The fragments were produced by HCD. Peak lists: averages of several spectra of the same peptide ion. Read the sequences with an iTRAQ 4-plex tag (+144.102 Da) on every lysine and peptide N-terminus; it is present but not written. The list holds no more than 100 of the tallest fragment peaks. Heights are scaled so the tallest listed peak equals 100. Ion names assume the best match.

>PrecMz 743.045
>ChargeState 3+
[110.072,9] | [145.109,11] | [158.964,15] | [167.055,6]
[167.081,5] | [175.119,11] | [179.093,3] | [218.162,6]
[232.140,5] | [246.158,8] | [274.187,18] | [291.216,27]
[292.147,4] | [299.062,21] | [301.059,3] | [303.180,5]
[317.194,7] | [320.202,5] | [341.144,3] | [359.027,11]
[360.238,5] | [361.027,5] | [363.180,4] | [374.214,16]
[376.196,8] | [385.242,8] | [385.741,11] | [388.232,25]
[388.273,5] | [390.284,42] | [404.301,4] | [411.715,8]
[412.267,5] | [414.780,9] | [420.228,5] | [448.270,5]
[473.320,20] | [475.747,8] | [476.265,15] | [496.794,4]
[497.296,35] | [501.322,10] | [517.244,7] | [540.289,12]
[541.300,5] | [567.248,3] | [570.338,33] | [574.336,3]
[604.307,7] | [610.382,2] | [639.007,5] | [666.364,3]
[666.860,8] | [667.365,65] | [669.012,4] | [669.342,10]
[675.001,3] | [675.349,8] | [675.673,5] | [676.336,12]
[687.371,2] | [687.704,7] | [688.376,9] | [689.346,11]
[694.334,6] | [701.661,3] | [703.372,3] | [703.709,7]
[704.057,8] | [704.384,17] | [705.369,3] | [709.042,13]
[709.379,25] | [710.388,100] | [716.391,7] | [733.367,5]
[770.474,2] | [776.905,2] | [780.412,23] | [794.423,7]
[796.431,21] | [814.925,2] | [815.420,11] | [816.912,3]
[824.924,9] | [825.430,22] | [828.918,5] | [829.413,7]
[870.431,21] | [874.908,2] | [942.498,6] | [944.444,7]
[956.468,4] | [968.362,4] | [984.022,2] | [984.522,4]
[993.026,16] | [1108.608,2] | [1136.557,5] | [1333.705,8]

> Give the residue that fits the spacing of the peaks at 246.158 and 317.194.
The difference is 71.036, which corresponds to alanine (A), residue mass 71.037.

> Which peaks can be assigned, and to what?
cleaved tag at 145.109, a1 at 218.162, b1 at 246.158, y1-NH3 at 274.187, y1 at 291.216, b2 at 317.194, int(PQD) at 341.144, a3 at 360.238, b3 at 388.232, y2 at 390.284, y6^2+ at 497.296, int(PEPQD) at 567.248, b5-H3PO4 at 570.338, int(DSKE) at 604.307, y9^2+ at 667.365, precursor-H3PO4^3+ at 710.388, y11^2+ at 780.412, b7-H3PO4 at 796.431, y12-H3PO4^2+ at 814.925, int(PQDSKE) at 829.413, b14-H3PO4^2+ at 870.431, y15-H3PO4^2+ at 942.498, y7 at 1108.608

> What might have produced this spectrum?
#1 TAALS[+79.9663]PEPQDSKEDVK [0.99]

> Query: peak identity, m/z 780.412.
The ion at m/z 780.412 is y11^2+, corresponding to the last 11 residues (PEPQDSKEDVK), charge 2+.

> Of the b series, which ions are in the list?
b1, b2 and b3.

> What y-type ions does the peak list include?
y1, y2, y6, y7, y9 and y11.

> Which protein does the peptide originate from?
Scaffold attachment factor B1 (Safb, D3YXK2), residues 362 to 377 (not unique: other genes encoding it, 1).